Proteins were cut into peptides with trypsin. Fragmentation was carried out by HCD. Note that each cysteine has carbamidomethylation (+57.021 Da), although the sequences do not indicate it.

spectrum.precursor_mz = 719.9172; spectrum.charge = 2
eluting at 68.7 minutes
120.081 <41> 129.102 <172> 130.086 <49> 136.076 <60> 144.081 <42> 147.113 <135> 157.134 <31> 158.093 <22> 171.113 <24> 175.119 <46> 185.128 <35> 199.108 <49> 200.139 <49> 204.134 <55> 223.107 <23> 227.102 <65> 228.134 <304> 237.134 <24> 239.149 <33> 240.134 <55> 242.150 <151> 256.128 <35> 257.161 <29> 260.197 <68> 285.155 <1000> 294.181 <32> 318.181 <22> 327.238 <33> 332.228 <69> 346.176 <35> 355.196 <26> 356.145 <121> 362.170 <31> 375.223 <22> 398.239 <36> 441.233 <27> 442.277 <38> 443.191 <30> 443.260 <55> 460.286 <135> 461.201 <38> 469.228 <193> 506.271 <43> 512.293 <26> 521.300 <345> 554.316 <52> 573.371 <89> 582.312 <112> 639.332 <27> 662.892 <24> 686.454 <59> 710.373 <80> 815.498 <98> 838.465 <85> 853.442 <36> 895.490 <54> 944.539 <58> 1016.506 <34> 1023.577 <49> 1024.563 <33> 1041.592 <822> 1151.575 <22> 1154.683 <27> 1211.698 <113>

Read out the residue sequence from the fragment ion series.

At charge 2+, a precursor m/z of 719.9172 gives a neutral mass of 1437.820 Da.

Take water plus a proton (19.018) as the start and read the y series from the C-terminus:
y1 147.113: +128.095 = K
y2 204.134: +57.021 = G
y3 332.228: +128.094 = K
y4 460.286: +128.058 = Q
y5 573.371: +113.085 = L/I
y6 686.454: +113.083 = L/I
y7 815.498: +129.044 = E
y8 944.539: +129.041 = E
y9 1041.592: +97.053 = P
y10 1154.683: +113.091 = L/I
y11 1211.698: +57.015 = G
MH+ exceeds the last y ion by 227.13, corresponding to a gap that could be A + R, or L/I + N, or Q + V

b series from the N-terminal end, starting value H+ (1.007):
b2 228.134: +227.127 = a gap that could be A + R, or L/I + N, or Q + V
b3 285.155: +57.021 = G
b4 398.239: +113.084 = L/I

So far the sequence reads [227.127 Da]GLPEELLQKGK, with masses in place of the unread parts. Mass does not tell L from I, so L stands for either.

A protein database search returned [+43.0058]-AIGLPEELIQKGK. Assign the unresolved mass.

[+43.0058]-AI accounts for the 227.127 gap (calc. 227.127).
The whole peptide comes to 1437.819 Da, against 1437.820 measured.

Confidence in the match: confident, 99%
Labelled peaks: y1-H2O (129.102), y1-NH3 (130.086), y1 (147.113), int. IG (171.113), int. PE-CO (199.108), a2 (200.139), y2 (204.134), int. PE (227.102), b2 (228.134), int. IQ (242.150), a3 (257.161), b3 (285.155), y3 (332.228), int. PEE (356.145), b4 (398.239), y4-H2O (442.277), y4-NH3 (443.260), y4 (460.286), int. LPEE (469.228), y9-H2O^2 (512.293), y9^2 (521.300), y5 (573.371), int. PEELI (582.312), y12^2 (662.892), y6 (686.454), int. PEELIQ (710.373), y7 (815.498), y8 (944.539), y9-H2O (1023.577), y9-NH3 (1024.563), y9 (1041.592), y10 (1154.683), y11 (1211.698)